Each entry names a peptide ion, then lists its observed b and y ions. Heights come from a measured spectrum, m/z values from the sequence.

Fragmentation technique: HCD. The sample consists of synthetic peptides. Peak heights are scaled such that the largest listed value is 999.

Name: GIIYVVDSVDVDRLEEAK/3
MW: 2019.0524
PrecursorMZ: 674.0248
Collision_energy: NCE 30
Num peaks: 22
147.113 188 y1
171.113 257 b2
218.150 169 y2
284.197 339 b3
347.193 57 y3
447.260 64 b4
546.329 55 b5
587.309 30 y10(2+)
630.825 199 y11(2+)
688.339 321 y12(2+)
737.873 825 y13(2+)
745.420 74 y6
787.407 952 y14(2+)
860.447 87 y7
868.939 999 y15(2+)
925.481 307 y16(2+)
959.516 58 y8
1074.543 119 y9
1173.611 36 y10
1260.643 69 y11
1375.670 80 y12
1474.738 62 y13

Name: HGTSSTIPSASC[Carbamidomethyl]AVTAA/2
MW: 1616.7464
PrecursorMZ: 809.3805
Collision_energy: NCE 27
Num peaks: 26
161.092 36 y2
195.088 20 b2
262.140 76 y3
296.135 10 b3
361.208 16 y4
383.167 11 b4
470.230 56 b10(2+)
513.746 64 b11(2+)
571.247 59 b6
592.276 7 y6
593.761 25 b12(2+)
629.280 104 b13(2+)
678.814 28 b14(2+)
679.308 18 y7
684.331 999 b7
729.338 119 b15(2+)
764.857 10 b16(2+)
781.384 20 b8
868.416 45 b9
934.430 205 y10
939.453 108 b10
1026.485 61 b11
1186.516 54 b12
1257.553 192 b13
1356.621 188 b14
1457.669 8 b15

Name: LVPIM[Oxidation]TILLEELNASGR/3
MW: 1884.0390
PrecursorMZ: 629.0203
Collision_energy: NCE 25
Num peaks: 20
175.119 148 y1
213.160 465 b2
232.140 251 y2
310.213 130 b3
319.172 340 y3
390.210 378 y4
504.252 999 y5
570.332 90 b5
617.337 502 y6
671.380 117 b6
746.379 468 y7
784.464 294 b7
836.951 418 y15(2+)
875.422 507 y8
897.548 249 b8
988.506 303 y9
1010.632 144 b9
1101.590 136 y10
1139.674 87 b10
1268.717 98 b11

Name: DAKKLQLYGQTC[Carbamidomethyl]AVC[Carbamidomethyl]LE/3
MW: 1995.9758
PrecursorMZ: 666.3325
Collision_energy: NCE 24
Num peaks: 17
148.060 661 y1
187.071 23 b2
261.145 691 y2
421.175 433 y3
443.261 19 b4
480.779 18 b8(2+)
520.244 36 y4
556.345 22 b5
573.319 39 b10(2+)
623.843 50 b11(2+)
684.404 29 b6
703.858 163 b12(2+)
739.377 558 b13(2+)
788.911 999 b14(2+)
868.927 957 b15(2+)
925.469 355 b16(2+)
960.551 57 b8

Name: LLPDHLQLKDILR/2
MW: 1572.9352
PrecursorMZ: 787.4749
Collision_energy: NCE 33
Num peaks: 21
175.119 142 y1
227.175 69 b2
288.203 33 y2
401.287 143 y3
499.821 15 y8(2+)
516.314 77 y4
568.351 350 y9(2+)
576.314 34 b5
625.864 53 y10(2+)
644.409 84 y5
674.391 999 y11(2+)
689.398 25 b6
730.933 75 y12(2+)
757.493 94 y6
817.457 11 b7
885.552 223 y7
998.636 180 y8
1135.695 68 y9
1173.663 29 b10
1250.722 56 y10
1347.774 161 y11

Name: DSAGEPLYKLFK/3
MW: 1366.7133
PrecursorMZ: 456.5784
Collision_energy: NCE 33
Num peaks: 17
147.113 176 y1
203.066 181 b2
294.181 143 y2
331.125 7 b4
349.715 12 y5(2+)
406.257 18 y6(2+)
407.265 117 y3
454.784 999 y7(2+)
535.360 118 y4
547.816 88 y9(2+)
557.220 7 b6
583.334 60 y10(2+)
698.424 363 y5
811.508 190 y6
908.560 476 y7
1037.603 9 y8
1094.625 16 y9

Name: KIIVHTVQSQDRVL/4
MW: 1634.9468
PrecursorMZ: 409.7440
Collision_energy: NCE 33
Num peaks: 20
132.102 363 y1
231.170 37 y2
242.186 58 b2
296.202 170 b5(2+)
346.726 342 b6(2+)
355.270 40 b3
359.198 11 y6(2+)
387.271 424 y3
396.261 297 b7(2+)
454.339 63 b4
460.290 119 b8(2+)
469.269 51 b12(3+)
502.291 999 b13(3+)
502.298 999 y4
503.806 65 b9(2+)
591.398 76 b5
630.357 148 y5
692.445 51 b6
717.389 66 y6
791.514 55 b7

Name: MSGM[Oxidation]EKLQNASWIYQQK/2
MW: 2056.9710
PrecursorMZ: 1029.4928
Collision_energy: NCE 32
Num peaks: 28
147.113 149 y1
219.080 78 b2
275.171 297 y2
276.101 104 b3
403.230 193 y3
423.137 133 b4
552.179 110 b5
566.293 999 y4
679.377 263 y5
680.274 130 b6
690.308 61 b12(2+)
793.358 206 b7
865.457 150 y6
891.946 48 y14(2+)
920.457 57 y15(2+)
921.417 88 b8
952.489 267 y7
956.440 58 b16(2+)
963.973 82 y16(2+)
1023.526 120 y8
1035.460 52 b9
1106.497 110 b10
1137.569 223 y9
1193.529 139 b11
1265.627 191 y10
1378.711 214 y11
1492.692 113 b13
1506.806 107 y12